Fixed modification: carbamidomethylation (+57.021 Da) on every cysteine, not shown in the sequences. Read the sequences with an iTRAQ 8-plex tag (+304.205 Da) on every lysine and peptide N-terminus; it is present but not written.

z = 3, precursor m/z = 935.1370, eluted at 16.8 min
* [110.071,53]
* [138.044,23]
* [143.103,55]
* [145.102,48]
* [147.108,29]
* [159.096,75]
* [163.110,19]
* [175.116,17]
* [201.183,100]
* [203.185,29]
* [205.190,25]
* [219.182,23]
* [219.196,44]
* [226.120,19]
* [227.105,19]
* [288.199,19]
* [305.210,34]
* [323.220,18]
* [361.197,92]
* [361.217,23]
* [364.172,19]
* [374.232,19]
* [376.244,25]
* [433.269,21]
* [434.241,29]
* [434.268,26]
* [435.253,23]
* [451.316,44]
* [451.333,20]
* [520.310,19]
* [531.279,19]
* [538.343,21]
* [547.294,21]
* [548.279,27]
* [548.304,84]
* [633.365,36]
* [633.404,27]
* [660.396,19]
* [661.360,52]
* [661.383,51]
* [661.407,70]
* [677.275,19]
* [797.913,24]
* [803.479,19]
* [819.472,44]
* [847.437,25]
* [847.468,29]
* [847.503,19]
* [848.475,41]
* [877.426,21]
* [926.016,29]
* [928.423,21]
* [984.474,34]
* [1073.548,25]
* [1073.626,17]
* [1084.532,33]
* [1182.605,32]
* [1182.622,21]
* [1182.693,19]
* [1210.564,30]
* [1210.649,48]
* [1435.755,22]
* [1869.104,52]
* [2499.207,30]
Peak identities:
mz,ion
451.316,y1 +K
538.343,y2 +S
1084.532,y7
548.304,b2 +EN
661.383,b3 +L
847.468,b4 +W
1073.548,b6 +PE
1435.755,b9 +HPQ
531.279,b2-NH3
520.310,a2
110.071,imm(H)
305.210,intact tag
Proposed peptide: ENLWPEHPQGNLTSDDQSK 90%
PTMs: only the fixed ones
Monoisotopic mass: 2802.4034 Da
Cleavages seen: 8 of 18
Precursor neutral mass: 2802.389 Da
Order not shown by the fragments: E1-N2, P5-E6, H7-Q9, G10-L12, T13-Q17

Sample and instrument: Species: Arachis hypogaea. The sample: run type: fraction series; material: shell; extract: high-pH reversed-phase peptide fraction; itraq channels: mixed treatment conditions. Digest: trypsin. The mass spectrometer was TripleTOF 5600.